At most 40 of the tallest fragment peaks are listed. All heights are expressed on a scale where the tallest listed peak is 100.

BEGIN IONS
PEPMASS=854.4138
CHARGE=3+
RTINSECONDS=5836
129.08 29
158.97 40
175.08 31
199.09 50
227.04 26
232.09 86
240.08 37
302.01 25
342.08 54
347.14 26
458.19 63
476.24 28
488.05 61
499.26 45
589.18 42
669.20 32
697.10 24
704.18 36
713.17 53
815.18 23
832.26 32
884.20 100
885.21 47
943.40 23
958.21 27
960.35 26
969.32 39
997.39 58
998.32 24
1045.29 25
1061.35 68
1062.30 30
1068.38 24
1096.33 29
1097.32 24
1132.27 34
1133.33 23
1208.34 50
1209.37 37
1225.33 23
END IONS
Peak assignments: y1 +R at 175.08 | y2 +G at 232.09 | y3 +D at 347.14 | y4 +E at 476.24 | y5 +L at 589.18 | y6 +D at 704.18 | y7 +Q at 832.26 | y8 +Q at 960.35 | y9 +T at 1061.35 | y10 +F at 1208.34 | b4 at 458.19 | b7 +PGG at 669.20 | b9 +SQ at 884.20 | b10 +L at 997.39 | b10 2+ at 499.26 | b11 +V at 1096.33 | y7-NH3 at 815.18 | b9 13C at 885.21 | b10 13C at 998.32 | y9 13C at 1062.30 | b11 13C at 1097.32 | y10 13C at 1209.37
Best hit: ARTEPGGSQLVEQFTQQDLEDGR
Estimated confidence: 0.99
Mods: none | Elemental formula: C106H169N33O41 | Monoisotopic mass: 2560.2154 Da | Precursor mass error: +1.6 ppm | Cleavages seen: 15 of 22 | Organism: Homo sapiens

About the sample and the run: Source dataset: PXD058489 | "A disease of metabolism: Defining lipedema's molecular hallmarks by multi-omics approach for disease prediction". Species of origin: Homo sapiens. Conditions of this sample: run type: fraction series; material: subcutaneous adipose tissue; fraction: gel slice 1. Protease used: trypsin. Measurements were performed with Orbitrap Fusion Lumos as the instrument. Fragments were measured at unit resolution, so match them within 0.5 m/z.